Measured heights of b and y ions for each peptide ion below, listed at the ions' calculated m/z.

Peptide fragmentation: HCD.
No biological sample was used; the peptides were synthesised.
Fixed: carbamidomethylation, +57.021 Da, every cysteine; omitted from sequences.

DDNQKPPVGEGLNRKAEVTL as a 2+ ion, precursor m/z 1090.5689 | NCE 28
```
• 231.0612 → 16 <b2>
• 233.1496 → 2 <y2>
• 345.1041 → 32 <b3>
• 473.1627 → 100 <b4>
• 601.2576 → 22 <b5>
• 660.3926 → 7 <y6>
• 698.3104 → 21 <b6>
• 741.9174 → 3 <y14++>
• 790.4437 → 87 <y15++>
• 816.4938 → 5 <y7>
• 824.9237 → 17 <b15++>
• 854.4912 → 35 <y16++>
• 860.4423 → 18 <b16++>
• 894.4316 → 17 <b8>
• 918.5205 → 9 <y17++>
• 924.9636 → 42 <b17++>
• 930.5367 → 3 <y8>
• 951.4531 → 2 <b9>
• 974.4978 → 69 <b18++>
• 975.5420 → 88 <y18++>
• 1025.0216 → 39 <b19++>
• 1033.0554 → 45 <y19++>
• 1080.4956 → 12 <b10>
• 1100.6422 → 21 <y10>
• 1229.6848 → 4 <y11>
• 1286.7063 → 18 <y12>
• 1482.8275 → 6 <y14>
• 1579.8802 → 29 <y15>
```

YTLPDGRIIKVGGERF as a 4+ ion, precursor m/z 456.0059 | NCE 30
```
• 265.1183 → 12 <b2>
• 322.1874 → 2 <y2>
• 332.6743 → 5 <y6++>
• 392.2400 → 1 <y10+++>
• 396.7218 → 3 <y7++>
• 411.2472 → 23 <y11+++>
• 449.5895 → 1 <y12+++>
• 481.9404 → 100 <y13+++>
• 508.2514 → 5 <y4>
• 519.6351 → 25 <y14+++>
• 553.3176 → 2 <y15+++>
• 565.2729 → 37 <y5>
• 616.3671 → 26 <y11++>
• 664.3413 → 17 <y6>
• 673.8806 → 20 <y12++>
• 722.4070 → 97 <y13++>
• 792.4363 → 4 <y7>
```

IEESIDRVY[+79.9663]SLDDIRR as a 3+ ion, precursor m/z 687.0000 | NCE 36
```
• 166.1137 → 2 <y2++>
• 175.1190 → 100 <y1>
• 222.6557 → 94 <y3++>
• 243.1339 → 67 <b2>
• 280.1692 → 41 <y4++>
• 331.2201 → 2 <y2>
• 337.6826 → 10 <y5++>
• 372.1765 → 8 <b3>
• 394.2247 → 4 <y6++>
• 437.7407 → 3 <y7++>
• 444.3041 → 33 <y3>
• 559.3311 → 26 <y4>
• 608.7897 → 3 <y9++>
• 674.3580 → 4 <y5>
• 686.8403 → 31 <y10++>
• 843.4207 → 3 <b7>
• 844.4118 → 21 <y13++>
• 874.4741 → 3 <y7>
• 908.9331 → 29 <y14++>
• 942.9406 → 7 <b15++>
• 973.4544 → 26 <y15++>
• 1500.6617 → 5 <b12>
• 1615.6887 → 10 <b13>
```

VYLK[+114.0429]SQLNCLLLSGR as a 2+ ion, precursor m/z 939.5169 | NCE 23
```
• 175.1190 → 5 <y1>
• 232.1404 → 27 <y2>
• 263.1390 → 18 <b2>
• 319.1725 → 64 <y3>
• 376.2231 → 7 <b3>
• 432.2565 → 47 <y4>
• 545.3406 → 22 <y5>
• 618.3610 → 51 <b4>
• 658.4246 → 9 <y6>
• 705.3930 → 15 <b5>
• 751.9090 → 68 <y12++>
• 808.4510 → 100 <y13++>
• 818.4553 → 20 <y7>
• 833.4516 → 11 <b6>
• 889.9827 → 27 <y14++>
• 932.4982 → 53 <y8>
• 946.5356 → 32 <b7>
• 1045.5823 → 31 <y9>
• 1060.5786 → 11 <b8>
• 1173.6409 → 28 <y10>
• 1220.6093 → 7 <b9>
• 1260.6729 → 98 <y11>
• 1333.6932 → 10 <b10>
• 1446.7773 → 23 <b11>
• 1502.8108 → 11 <y12>
• 1559.8615 → 27 <b12>
• 1646.8934 → 10 <b13>
```

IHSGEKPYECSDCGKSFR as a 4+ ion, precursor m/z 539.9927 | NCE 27
```
• 175.1190 → 2 <y1>
• 251.1503 → 35 <b2>
• 297.6715 → 1 <y5++>
• 338.1823 → 3 <b3>
• 377.6869 → 19 <y6++>
• 409.2194 → 6 <y3>
• 456.7323 → 2 <b8++>
• 478.7164 → 2 <y8++>
• 502.5431 → 11 <y12+++>
• 524.2463 → 4 <b5>
• 537.3143 → 1 <y4>
• 545.2415 → 3 <y13+++>
• 558.7317 → 6 <y9++>
• 594.3358 → 4 <y5>
• 607.2628 → 9 <y15+++>
• 623.2530 → 6 <y10++>
• 636.2734 → 100 <y16+++>
• 652.3413 → 3 <b6>
• 681.9598 → 8 <y17+++>
• 702.2985 → 5 <b12++>
• 704.7847 → 4 <y11++>
• 753.3110 → 21 <y12++>
• 817.3585 → 1 <y13++>
• 956.4254 → 1 <y8>
```

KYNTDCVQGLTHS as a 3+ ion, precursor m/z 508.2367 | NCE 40
```
• 106.0499 → 12 <y1>
• 136.0744 → 14 <Imm-Y>
• 229.1239 → 3 <y4++>
• 243.1088 → 100 <y2>
• 292.1656 → 8 <b2>
• 311.6452 → 6 <b5++>
• 344.1565 → 54 <y3>
• 391.6605 → 1 <b6++>
• 406.2085 → 13 <b3>
• 451.2134 → 1 <y8++>
• 457.2405 → 10 <y4>
• 507.2562 → 12 <b4>
• 514.2620 → 54 <y5>
• 559.2507 → 4 <y10++>
• 622.2831 → 49 <b5>
• 642.3206 → 9 <y6>
• 741.3890 → 3 <y7>
• 782.3138 → 28 <b6>
• 881.3822 → 5 <b7>
```

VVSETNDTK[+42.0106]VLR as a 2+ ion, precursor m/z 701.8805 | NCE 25
```
• 175.1190 → 10 <y1>
• 199.1441 → 40 <b2>
• 286.1761 → 10 <b3>
• 288.2030 → 12 <y2>
• 387.2294 → 1 <y6++>
• 387.2714 → 9 <y3>
• 415.2187 → 5 <b4>
• 494.7747 → 10 <y8++>
• 516.2664 → 4 <b5>
• 557.3770 → 6 <y4>
• 559.2960 → 2 <y9++>
• 602.8120 → 32 <y10++>
• 630.3093 → 2 <b6>
• 652.3463 → 9 <y11++>
• 658.4246 → 11 <y5>
• 745.3363 → 2 <b7>
• 773.4516 → 14 <y6>
• 887.4945 → 27 <y7>
• 988.5422 → 39 <y8>
• 1016.4895 → 2 <b9>
• 1115.5579 → 2 <b10>
• 1117.5848 → 15 <y9>
• 1204.6168 → 100 <y10>
• 1228.6420 → 2 <b11>
• 1303.6852 → 2 <y11>
```

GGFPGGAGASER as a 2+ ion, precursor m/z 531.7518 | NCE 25
```
• 262.1186 → 3 <b3>
• 359.1714 → 1 <b4>
• 401.1961 → 100 <y9++>
• 474.7303 → 7 <y10++>
• 519.2521 → 4 <y5>
• 590.2892 → 1 <y6>
• 647.3107 → 3 <y7>
• 704.3322 → 7 <y8>
• 801.3849 → 15 <y9>
```

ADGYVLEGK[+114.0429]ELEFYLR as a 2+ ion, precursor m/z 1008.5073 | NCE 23
```
• 175.1190 → 18 <y1>
• 288.2030 → 17 <y2>
• 407.1561 → 22 <b4>
• 451.2664 → 24 <y3>
• 506.2245 → 36 <b5>
• 598.3348 → 44 <y4>
• 619.3086 → 26 <b6>
• 727.3774 → 32 <y5>
• 748.3512 → 44 <b7>
• 755.8986 → 30 <y11++>
• 805.4329 → 38 <y12++>
• 840.4614 → 27 <y6>
• 886.9645 → 8 <y13++>
• 915.4753 → 67 <y14++>
• 969.5040 → 40 <y7>
• 972.9887 → 6 <y15++>
• 1047.5105 → 20 <b9>
• 1176.5531 → 13 <b10>
• 1211.6418 → 18 <y8>
• 1268.6633 → 100 <y9>
• 1289.6372 → 15 <b11>
• 1397.7059 → 56 <y10>
• 1418.6798 → 23 <b12>
• 1510.7900 → 51 <y11>
• 1565.7482 → 13 <b13>
• 1609.8584 → 11 <y12>
• 1728.8115 → 4 <b14>
• 1841.8956 → 7 <b15>
```

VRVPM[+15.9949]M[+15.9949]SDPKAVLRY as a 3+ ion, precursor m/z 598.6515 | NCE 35
```
• 182.0812 → 3 <y1>
• 256.1768 → 5 <b2>
• 300.1703 → 5 <b5++>
• 338.1823 → 2 <y2>
• 355.2452 → 7 <b3>
• 373.6880 → 1 <b6++>
• 375.2371 → 15 <y6++>
• 423.7634 → 100 <y7++>
• 451.2664 → 7 <y3>
• 481.2769 → 1 <y8++>
• 550.3348 → 16 <y4>
• 598.3106 → 3 <y10++>
• 599.3334 → 7 <b5>
• 621.3719 → 82 <y5>
• 720.3547 → 1 <y12++>
• 749.4669 → 23 <y6>
• 846.5196 → 14 <y7>
• 948.4277 → 19 <b8>
• 1048.5786 → 1 <y9>
```